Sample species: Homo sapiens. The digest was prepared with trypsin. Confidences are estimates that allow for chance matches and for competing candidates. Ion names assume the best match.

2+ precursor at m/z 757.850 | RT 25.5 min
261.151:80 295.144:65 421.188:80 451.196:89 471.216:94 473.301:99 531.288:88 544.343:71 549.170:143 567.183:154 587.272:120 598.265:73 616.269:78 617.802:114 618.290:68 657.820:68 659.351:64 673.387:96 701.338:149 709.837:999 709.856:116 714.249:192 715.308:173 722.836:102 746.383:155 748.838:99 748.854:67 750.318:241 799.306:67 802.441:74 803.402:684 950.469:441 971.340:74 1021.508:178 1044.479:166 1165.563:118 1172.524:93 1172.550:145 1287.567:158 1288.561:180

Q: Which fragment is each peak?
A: 261.151 is y2, 471.216 is b5, 473.301 is y4, 544.343 is y5, 673.387 is y6, 714.249 is b6, 748.838 is precursor-H2O^2+, 971.340 is b8, 1044.479 is y8, 1172.524 is y10, 1287.567 is y11, 1288.561 is y11 isotope

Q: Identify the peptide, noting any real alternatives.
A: NLDGAY(ph)QEAVINK [99%]

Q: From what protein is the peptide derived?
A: AT-rich interactive domain-containing protein 4B (ARID4B, Q4LE39), residues 70 to 82.

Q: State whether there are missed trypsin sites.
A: There are none.

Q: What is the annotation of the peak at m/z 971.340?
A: mz=971.340; ion=b8; description=the first 8 residues (NLDGAYQE), charge 1+

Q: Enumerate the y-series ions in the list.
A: y2, y4, y5, y6, y8, y10 and y11.